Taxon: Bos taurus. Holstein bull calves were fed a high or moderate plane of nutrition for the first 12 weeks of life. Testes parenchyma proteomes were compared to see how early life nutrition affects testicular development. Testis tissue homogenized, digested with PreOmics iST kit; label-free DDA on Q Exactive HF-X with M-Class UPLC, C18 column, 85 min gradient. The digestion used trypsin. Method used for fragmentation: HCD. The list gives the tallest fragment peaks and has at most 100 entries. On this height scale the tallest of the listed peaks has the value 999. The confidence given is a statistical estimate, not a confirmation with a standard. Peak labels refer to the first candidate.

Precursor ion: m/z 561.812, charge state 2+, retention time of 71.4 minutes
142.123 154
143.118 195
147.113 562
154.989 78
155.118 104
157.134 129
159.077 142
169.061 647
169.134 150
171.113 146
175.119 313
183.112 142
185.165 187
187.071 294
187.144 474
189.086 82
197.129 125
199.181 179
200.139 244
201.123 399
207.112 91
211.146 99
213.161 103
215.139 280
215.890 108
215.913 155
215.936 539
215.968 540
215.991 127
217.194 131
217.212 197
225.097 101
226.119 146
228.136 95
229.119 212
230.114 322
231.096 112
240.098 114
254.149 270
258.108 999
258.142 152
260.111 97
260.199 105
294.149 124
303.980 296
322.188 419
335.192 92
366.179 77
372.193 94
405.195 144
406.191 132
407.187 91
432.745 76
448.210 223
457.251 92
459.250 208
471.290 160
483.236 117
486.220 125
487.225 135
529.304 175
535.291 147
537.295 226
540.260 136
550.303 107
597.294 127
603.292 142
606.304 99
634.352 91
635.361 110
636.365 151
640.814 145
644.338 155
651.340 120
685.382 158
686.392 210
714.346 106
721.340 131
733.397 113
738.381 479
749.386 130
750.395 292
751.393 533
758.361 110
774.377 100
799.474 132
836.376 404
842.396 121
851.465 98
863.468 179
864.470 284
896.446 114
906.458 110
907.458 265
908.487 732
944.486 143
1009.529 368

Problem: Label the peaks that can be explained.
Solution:
y1: 175.119
a2: 187.144
b2-H2O: 197.129
b2: 215.139
b3-H2O: 254.149
y2: 322.188
y4: 550.303
y6: 738.381
y7: 851.465
y8: 908.487
y9: 1009.529

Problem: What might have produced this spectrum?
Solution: ITGLSTIDFR
ID confidence: very strong, 99%

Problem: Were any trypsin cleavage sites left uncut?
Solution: No missed cleavages.

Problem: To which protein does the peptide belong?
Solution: Hemicentin-1 (HMCN1, E1BE11), residues 311 to 320.

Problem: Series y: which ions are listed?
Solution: y1, y2, y4, y6, y7, y8 and y9.

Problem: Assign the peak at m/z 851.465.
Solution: m/z 851.465: y7, the last 7 residues (LSTIDFR), charge 1+.